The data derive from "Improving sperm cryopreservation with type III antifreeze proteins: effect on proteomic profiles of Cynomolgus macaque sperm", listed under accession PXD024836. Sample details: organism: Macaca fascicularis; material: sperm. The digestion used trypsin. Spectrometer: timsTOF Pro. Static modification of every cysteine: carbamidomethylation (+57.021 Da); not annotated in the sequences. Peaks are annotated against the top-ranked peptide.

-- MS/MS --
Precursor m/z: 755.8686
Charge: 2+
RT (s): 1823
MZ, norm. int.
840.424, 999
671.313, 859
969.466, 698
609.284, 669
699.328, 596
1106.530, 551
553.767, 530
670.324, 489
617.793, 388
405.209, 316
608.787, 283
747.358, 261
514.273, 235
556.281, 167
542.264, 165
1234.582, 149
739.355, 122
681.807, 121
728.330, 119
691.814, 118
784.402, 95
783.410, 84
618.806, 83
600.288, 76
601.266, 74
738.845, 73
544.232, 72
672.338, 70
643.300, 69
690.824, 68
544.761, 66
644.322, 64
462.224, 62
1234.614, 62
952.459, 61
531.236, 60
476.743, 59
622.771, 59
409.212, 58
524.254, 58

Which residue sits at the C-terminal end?
Residue: arginine (R).

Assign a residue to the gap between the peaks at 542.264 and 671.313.
The residue mass of glutamate (E) is 129.043, which matches the gap of 129.049.

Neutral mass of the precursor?
By the relation M = (m/z − 1.00728) × 2, M is 1509.723 Da.

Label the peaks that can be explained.
m/z 556.281: y4
m/z 670.324: y5
m/z 783.410: y6
m/z 840.424: y7
m/z 969.466: y8
m/z 1106.530: y9
m/z 553.767: y9^2
m/z 1234.582: y10
m/z 617.793: y10^2
m/z 699.328: y11^2
m/z 405.209: b3
m/z 542.264: b4
m/z 671.313: b5
m/z 728.330: b6
m/z 952.459: y8-NH3
m/z 544.761: y9-H2O^2
m/z 608.787: y10-H2O^2
m/z 609.284: y10-NH3^2
m/z 690.824: y11-NH3^2
m/z 524.254: b4-H2O
m/z 514.273: a4
m/z 747.358: p-NH3^2

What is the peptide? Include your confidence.
IYQHEGINSFFR
Chance of being right: 99%
Runners-up: none in contention

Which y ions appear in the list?
y4, y5, y6, y7, y8, y9, y10 and y11.

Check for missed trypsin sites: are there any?
Missed cleavages: none.

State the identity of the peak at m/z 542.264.
Ion b4 is the peak at m/z 542.264: the first 4 residues (IYQH), charge 1+.

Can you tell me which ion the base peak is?
m/z 840.424, ion y7, the last 7 residues (GINSFFR), charge 1+.